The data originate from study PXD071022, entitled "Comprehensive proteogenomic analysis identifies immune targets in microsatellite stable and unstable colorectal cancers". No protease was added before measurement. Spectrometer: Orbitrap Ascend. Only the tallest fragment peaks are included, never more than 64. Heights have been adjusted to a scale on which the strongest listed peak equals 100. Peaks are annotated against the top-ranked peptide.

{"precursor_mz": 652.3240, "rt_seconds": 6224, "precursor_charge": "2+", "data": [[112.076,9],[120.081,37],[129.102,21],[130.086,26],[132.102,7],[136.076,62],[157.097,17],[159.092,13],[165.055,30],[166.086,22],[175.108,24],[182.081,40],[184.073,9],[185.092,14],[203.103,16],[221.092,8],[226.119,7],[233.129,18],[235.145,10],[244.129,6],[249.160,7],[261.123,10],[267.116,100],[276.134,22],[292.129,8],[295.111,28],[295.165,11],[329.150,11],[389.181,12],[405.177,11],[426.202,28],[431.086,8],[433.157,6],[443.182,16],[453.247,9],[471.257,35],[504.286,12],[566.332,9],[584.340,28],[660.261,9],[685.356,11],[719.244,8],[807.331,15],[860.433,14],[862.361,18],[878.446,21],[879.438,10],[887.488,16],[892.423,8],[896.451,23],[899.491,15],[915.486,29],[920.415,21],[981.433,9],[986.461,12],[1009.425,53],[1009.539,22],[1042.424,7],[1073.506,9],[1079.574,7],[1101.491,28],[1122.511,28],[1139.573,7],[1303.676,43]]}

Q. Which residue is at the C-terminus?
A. F (phenylalanine).

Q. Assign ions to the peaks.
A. 267.12 -> a2+, 136.08 -> imm Y, 120.08 -> imm F, 471.26 -> internal INDK, 426.20 -> y3+, 295.11 -> b2+, 896.45 -> y7+, 166.09 -> y1+, 1009.54 -> y8+, 878.45 -> b7+, 860.43 -> b7-H2O+, 329.15 -> y2+

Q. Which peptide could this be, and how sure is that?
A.
  MYINDKLPYF [99%]
Apparently also in the isolation window: TTDDWKDFLY, 2+, precursor 652.30. Ions: 182.08 -> y1+, 203.10 -> b2+, 295.17 -> y2+, 433.16 -> b4+, 685.36 -> y5+, 862.36 -> b7+, 986.46 -> y7+, 1009.43 -> b8+, 1101.49 -> y8+, 1122.51 -> b9+